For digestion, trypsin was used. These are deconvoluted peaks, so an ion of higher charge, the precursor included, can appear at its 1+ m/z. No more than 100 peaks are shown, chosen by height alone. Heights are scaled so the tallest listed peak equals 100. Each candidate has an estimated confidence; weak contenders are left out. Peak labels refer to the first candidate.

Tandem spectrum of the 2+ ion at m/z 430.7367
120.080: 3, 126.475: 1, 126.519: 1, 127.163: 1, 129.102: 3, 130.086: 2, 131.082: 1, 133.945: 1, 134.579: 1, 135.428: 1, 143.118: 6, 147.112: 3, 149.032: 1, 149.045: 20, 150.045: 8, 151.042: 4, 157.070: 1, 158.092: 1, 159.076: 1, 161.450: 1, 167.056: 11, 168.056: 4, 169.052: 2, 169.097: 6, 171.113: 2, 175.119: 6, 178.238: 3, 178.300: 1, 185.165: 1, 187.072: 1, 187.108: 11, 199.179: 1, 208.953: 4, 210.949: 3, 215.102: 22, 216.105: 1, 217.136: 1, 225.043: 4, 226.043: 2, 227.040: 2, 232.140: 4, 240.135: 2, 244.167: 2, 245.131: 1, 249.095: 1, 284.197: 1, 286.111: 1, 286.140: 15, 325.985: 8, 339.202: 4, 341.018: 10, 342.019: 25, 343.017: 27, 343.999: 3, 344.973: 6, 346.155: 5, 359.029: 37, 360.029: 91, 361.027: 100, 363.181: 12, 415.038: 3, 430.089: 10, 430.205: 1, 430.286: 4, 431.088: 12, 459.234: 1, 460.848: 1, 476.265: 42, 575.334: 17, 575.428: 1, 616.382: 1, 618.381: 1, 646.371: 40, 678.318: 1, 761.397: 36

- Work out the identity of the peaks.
  175.119 is y(1) +R | 232.140 is y(2) +G | 363.181 is y(3) +M | 476.265 is y(4) +I | 575.334 is y(5) +V | 646.371 is y(6) +A | 761.397 is y(7) +N(+0.98) | 215.102 is b(2) +VN(+0.98) | 286.140 is b(3) +A | 158.092 is y(1)-NH3 | 346.155 is y(3)-NH3 | 459.234 is y(4)-NH3 | 187.108 is a(2) | 284.197 is internal AVI | 216.105 is b(2) 13C

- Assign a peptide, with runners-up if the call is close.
  VN(+0.98)AVIMGR [0.99]